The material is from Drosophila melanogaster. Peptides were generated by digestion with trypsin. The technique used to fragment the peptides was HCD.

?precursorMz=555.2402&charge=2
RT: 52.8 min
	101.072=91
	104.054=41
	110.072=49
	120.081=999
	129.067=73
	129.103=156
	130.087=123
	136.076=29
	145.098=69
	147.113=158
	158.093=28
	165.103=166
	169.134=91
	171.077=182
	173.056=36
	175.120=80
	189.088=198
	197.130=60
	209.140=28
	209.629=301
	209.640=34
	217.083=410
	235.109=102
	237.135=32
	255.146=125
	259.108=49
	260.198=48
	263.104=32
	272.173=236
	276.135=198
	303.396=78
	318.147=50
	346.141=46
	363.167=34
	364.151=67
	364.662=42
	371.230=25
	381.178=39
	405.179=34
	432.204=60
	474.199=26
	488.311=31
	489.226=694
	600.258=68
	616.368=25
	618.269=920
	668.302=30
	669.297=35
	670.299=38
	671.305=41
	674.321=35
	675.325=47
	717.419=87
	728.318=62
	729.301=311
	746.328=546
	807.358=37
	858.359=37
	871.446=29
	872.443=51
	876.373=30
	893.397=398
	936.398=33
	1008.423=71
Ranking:
1) TDFQEGC[Carbamidomethyl]PR: very strong
Modifications: carbamidomethylation on C7; Formula: C45H68N14O17S; Backbone bonds with an ion: 8 of 8; Protein: Persulfide dioxygenase ETHE1, mitochondrial (CG30022;CG30023, Q86PD3); Protein positions: 188-196; Protein's organism: Drosophila melanogaster; Observed mass: 1108.466 Da; Residues the ladder does not order: none
Identified fragments: 101.07 imm. Q, 120.08 imm. F, 158.09 y1-NH3, 175.12 y1, 189.09 a2, 217.08 b2, 235.11 internal-DF-CO, 255.15 y2-NH3, 263.10 internal-DF, 272.17 y2, 276.14 internal-FQ, 346.14 b3-H2O, 364.15 b3, 364.66 y6-H2O 2+, 405.18 internal-FQE, 432.20 y3, 474.20 b4-H2O, 489.23 y4, 600.26 y5-H2O, 618.27 y5, 728.32 y6-H2O, 729.30 y6-NH3, 746.33 y6, 876.37 y7-NH3, 893.40 y7, 1008.42 y8